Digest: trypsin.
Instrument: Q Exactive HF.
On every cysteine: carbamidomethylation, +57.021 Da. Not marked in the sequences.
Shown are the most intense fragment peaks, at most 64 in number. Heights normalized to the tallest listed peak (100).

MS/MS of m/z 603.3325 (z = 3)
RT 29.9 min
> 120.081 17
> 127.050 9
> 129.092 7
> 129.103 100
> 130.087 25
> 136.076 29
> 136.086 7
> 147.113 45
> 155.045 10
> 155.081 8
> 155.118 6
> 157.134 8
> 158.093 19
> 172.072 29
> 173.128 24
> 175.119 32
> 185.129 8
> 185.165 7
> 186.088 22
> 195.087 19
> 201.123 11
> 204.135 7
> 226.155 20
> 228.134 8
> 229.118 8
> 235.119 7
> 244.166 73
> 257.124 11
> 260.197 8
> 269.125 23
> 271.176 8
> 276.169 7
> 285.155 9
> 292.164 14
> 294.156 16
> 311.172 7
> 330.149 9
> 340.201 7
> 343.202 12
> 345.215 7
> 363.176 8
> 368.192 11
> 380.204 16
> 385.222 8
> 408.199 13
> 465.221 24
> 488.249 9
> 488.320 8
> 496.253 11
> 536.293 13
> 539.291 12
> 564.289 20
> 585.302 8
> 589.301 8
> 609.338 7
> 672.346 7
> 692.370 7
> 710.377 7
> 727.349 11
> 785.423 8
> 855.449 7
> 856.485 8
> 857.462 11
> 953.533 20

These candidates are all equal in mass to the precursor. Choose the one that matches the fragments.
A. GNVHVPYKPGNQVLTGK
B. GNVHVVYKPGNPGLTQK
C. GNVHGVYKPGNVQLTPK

C - GNVHGVYKPGNVQLTPK. Count of matched b and y ions: 4 for A, 3 for B and 11 for C.

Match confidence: firm, 99%
Peak annotations: 129.103 = y1-18, 130.087 = y1-17, 136.076 = immonium Y, 147.113 = y1, 155.045 = b2-17, 172.072 = b2, 226.155 = y2-18, 244.166 = y2, 269.125 = int PGN, 294.156 = int VHG, 345.215 = y3, 368.192 = int PGNV, 380.204 = a4, 408.199 = b4, 465.221 = b5, 496.253 = int PGNVQ, 536.293 = a6, 564.289 = b6, 609.338 = int PGNVQL, 727.349 = b7, 855.449 = b8, 856.485 = y8, 953.533 = y9